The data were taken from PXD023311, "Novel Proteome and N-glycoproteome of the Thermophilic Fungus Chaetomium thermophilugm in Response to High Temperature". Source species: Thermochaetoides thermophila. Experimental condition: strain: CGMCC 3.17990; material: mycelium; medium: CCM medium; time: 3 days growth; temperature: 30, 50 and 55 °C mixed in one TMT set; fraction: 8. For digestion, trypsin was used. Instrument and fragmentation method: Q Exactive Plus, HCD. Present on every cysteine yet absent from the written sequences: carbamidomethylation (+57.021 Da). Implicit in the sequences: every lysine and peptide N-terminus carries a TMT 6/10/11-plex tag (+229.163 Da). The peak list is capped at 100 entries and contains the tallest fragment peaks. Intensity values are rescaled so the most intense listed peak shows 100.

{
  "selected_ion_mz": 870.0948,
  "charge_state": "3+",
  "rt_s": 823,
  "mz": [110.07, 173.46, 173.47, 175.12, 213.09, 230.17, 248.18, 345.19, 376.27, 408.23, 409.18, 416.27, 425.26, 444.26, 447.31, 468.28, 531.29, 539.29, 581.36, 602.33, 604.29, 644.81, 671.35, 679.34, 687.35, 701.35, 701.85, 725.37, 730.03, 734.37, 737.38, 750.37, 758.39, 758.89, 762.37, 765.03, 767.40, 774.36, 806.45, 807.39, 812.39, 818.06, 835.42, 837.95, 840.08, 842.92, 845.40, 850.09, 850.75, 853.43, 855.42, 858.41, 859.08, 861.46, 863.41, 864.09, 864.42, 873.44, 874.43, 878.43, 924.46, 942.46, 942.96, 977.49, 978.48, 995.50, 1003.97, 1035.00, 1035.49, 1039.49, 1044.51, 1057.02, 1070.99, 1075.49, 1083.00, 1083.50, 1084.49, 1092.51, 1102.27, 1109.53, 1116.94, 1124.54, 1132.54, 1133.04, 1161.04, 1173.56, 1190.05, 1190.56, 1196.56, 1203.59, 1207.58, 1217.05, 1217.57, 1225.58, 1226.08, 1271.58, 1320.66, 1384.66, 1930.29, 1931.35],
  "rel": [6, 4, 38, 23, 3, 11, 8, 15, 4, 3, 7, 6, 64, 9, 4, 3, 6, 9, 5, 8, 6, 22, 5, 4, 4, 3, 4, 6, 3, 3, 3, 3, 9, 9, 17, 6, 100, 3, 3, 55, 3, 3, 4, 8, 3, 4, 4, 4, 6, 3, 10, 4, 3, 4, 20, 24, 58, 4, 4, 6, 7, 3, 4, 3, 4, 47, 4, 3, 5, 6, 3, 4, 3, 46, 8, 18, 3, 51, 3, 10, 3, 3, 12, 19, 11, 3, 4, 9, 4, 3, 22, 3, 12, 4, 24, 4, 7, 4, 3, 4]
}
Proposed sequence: DVSACTPDGRLPDAAQGQDHLR
Probability: 99%
Molecular formula: C104[13C]4H175N34[15N]O38S | Calculated monoisotopic mass: 2607.2663 Da | Error: -1.4 ppm | Matched intensity: 77% | Cleavages seen: 17 of 21 | Species: Chaetomium thermophilum | Precursor neutral mass: 2607.263 Da | Residues the ladder does not order: P7-D8, G9-R10, P12-D13, G17-Q18
Peak assignments: 767.40 (y(14)++), 425.26 (y(3)), 864.42 (precursor-NH3+++), 807.39 (b(13)++), 1092.51 (b(19)++), 995.50 (y(9)), 1075.49 (b(8)), 864.09 (precursor-H2O+++), 175.12 (y(1)), 1207.58 (y(11)), 644.81 (b(10)++), 863.41 (b(6)), 1133.04 (y(21)++ 13C), 1083.50 (b(19)-H2O++), 762.37 (b(5)), 345.19 (b(1)), 1217.57 (b(21)++), 1132.54 (y(21)++), 230.17 (cleaved tag), 1161.04 (b(20)++), 444.26 (b(2)), 539.29 (internal-PDGRL), 758.89 (y(14)-NH3++), 1190.56 (y(11)-NH3), 758.39 (y(14)-H2O++), 1083.00 (y(20)++), 602.33 (b(4)), 1320.66 (y(12)), 924.46 (y(8)), 1039.49 (y(19)++), 878.43 (b(15)++), 604.29 (y(11)++), 725.37 (y(6)), 531.29 (b(3)), 110.07 (H immonium), 416.27 (a(2)), 942.96 (b(16)++ 13C), 978.48 (y(9)-NH3), 873.44 (y(16)++), 1003.97 (y(18)++), 1384.66 (b(11)-NH3), 701.85 (b(11)++ 13C), 1271.58 (b(10)-NH3), 845.40 (b(6)-H2O), 835.42 (y(7)-H2O), 842.92 (b(14)++), 701.35 (b(11)++), 1035.00 (b(18)++), 977.49 (y(9)-H2O), 853.43 (y(7)), 734.37 (a(5)), 942.46 (b(16)++), 408.23 (y(3)-NH3), 213.09 (internal-PD)